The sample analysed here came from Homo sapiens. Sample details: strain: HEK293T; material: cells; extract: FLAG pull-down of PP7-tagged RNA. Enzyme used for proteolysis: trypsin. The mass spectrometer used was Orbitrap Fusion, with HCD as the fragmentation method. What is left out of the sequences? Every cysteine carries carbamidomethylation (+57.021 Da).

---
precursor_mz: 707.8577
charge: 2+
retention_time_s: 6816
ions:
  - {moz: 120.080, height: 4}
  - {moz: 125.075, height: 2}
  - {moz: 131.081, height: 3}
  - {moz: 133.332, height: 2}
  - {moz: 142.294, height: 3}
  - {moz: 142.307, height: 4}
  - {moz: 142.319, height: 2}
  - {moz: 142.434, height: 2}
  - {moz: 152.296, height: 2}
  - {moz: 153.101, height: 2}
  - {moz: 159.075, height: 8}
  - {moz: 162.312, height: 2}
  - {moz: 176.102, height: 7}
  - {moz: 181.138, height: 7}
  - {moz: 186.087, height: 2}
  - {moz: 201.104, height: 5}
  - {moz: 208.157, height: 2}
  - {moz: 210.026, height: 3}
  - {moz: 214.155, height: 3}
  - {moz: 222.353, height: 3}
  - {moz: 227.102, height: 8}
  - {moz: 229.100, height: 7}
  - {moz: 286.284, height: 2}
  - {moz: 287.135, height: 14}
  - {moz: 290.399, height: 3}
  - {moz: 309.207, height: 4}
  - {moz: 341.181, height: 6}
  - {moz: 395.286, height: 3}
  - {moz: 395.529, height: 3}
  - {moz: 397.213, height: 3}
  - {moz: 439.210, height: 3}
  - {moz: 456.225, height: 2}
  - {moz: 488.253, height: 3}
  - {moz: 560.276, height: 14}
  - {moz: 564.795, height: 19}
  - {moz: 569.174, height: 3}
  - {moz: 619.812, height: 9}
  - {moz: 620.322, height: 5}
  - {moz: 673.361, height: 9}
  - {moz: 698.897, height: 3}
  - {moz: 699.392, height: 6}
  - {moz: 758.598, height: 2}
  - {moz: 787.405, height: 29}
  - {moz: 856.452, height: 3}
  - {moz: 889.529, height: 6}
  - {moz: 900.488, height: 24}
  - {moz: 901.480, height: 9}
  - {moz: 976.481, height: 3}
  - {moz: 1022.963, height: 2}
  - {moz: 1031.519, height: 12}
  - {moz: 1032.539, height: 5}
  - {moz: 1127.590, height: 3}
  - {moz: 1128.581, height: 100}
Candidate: TGQPMINLYTDR[Label:13C(6)] - 99%
Modified residues: a heavy SILAC label on R12; Calculated mass: 1413.7018 Da; Error: -0.7 ppm; Share of listed intensity explained: 68%; Backbone bonds with an ion: 9 of 11; Neutral mass: 1413.701 Da; Residues the ladder does not order: T1-G2, T10-D11
Explained peaks: 131.081 [a2+], 159.075 [b2+], 181.138 [y1+], 186.087 [int GQ], 201.104 [int PM-CO], 229.100 [int PM], 287.135 [b3+], 397.213 [y3+], 456.225 [int PMIN], 560.276 [y4+], 564.795 [y9++], 619.812 [y10-H2O++], 673.361 [y5+], 787.405 [y6+], 900.488 [y7+], 1031.519 [y8+], 1128.581 [y9+]